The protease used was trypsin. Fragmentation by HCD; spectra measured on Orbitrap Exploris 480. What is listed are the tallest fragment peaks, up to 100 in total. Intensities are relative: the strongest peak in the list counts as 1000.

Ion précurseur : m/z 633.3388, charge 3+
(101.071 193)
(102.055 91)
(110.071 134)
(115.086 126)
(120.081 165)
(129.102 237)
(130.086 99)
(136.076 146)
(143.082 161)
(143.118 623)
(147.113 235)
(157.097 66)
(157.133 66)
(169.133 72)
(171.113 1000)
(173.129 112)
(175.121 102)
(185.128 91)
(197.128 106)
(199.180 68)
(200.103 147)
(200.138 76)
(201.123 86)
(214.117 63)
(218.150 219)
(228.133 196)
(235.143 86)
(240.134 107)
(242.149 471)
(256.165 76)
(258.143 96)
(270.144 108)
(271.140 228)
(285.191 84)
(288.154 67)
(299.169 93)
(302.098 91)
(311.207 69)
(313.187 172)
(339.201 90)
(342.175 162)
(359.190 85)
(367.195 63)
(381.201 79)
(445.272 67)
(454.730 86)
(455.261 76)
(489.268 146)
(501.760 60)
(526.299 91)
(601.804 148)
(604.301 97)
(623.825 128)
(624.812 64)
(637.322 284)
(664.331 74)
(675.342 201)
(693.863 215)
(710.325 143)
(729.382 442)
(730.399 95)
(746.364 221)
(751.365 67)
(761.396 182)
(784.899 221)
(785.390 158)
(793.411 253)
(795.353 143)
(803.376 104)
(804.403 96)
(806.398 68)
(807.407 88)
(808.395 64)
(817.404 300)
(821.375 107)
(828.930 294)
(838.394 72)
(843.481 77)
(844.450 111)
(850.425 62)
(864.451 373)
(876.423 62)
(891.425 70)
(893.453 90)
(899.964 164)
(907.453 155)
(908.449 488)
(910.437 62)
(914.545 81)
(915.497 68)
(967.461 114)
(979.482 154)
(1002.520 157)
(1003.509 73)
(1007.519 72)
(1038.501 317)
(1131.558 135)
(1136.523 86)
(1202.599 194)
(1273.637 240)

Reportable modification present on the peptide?
Yes; carbamidomethylation on K11.

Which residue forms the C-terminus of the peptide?
That is lysine (K).

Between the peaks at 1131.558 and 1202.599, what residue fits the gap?
The peaks are 71.041 apart, matching alanine (A) with residue mass 71.037.

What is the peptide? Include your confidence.
VAAAQALAAEK[+57.0215]AAADAAEAK (0.90)

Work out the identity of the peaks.
immonium Q (101.071), immonium E (102.055), int. AA-CO (115.086), y1-H2O (129.102), y1-NH3 (130.086), int. AA (143.082), a2 (143.118), y1 (147.113), int. AL-CO (157.133), b2 (171.113), int. AL (185.128), int. AQ (200.103), y2-H2O (200.138), y2-NH3 (201.123), int. AAA (214.117), y2 (218.150), b3 (242.149), int. ALA (256.165), int. AAQ (271.140), a4 (285.191), b4 (313.187), int. AAAQ (342.175), y5 (489.268), y10++ (501.760), y12++ (601.804), y13++ (637.322), y14++ (693.863), y15++ (729.382), y8 (746.364), y16-NH3++ (784.899), y16++ (793.411), y9 (817.404), y17++ (828.930), y18++ (864.451), y19++ (899.964), y10 (1002.520), y11 (1131.558), y12 (1202.599), y13 (1273.637)

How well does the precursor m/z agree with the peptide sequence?
Error +2.1 ppm vs. calculated m/z 633.3374.

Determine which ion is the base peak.
For m/z 171.113, the assignment is b2: the first 2 residues (VA), charge 1+.

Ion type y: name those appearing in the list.
y1, y2, y5, y8, y9, y10, y11, y12, y13, y14, y15, y16, y17, y18 and y19.

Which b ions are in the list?
b2, b3 and b4.